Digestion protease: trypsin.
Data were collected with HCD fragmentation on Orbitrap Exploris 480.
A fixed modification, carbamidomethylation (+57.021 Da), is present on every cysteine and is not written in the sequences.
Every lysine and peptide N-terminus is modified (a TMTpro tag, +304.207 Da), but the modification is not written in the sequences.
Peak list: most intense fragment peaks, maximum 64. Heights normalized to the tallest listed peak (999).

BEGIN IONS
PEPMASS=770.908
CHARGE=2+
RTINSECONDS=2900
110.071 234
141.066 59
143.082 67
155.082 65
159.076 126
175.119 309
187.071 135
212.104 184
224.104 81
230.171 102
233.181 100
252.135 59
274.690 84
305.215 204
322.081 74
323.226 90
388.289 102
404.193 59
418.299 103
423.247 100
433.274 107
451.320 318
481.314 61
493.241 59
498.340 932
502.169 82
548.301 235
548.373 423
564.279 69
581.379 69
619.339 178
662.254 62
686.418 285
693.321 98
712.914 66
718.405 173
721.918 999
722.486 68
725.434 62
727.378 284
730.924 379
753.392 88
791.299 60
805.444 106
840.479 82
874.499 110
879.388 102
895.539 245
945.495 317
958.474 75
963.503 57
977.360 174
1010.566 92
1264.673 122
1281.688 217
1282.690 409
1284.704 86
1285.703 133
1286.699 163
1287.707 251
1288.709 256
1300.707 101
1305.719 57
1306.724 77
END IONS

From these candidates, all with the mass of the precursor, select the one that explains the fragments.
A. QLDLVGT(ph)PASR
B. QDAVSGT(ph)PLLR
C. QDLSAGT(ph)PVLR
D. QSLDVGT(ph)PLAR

B

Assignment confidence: 98%
Ion assignments:
175.119	y1
305.215	cleaved tag
433.274	b1
481.314	y4-NH3
498.340	y4
548.301	b2
581.379	y5-H3PO4
619.339	b3
718.405	b4
721.918	precursor-H3PO4++
725.434	y7-H3PO4
805.444	b5
895.539	y9-H3PO4
945.495	b7-H3PO4
1010.566	y10-H3PO4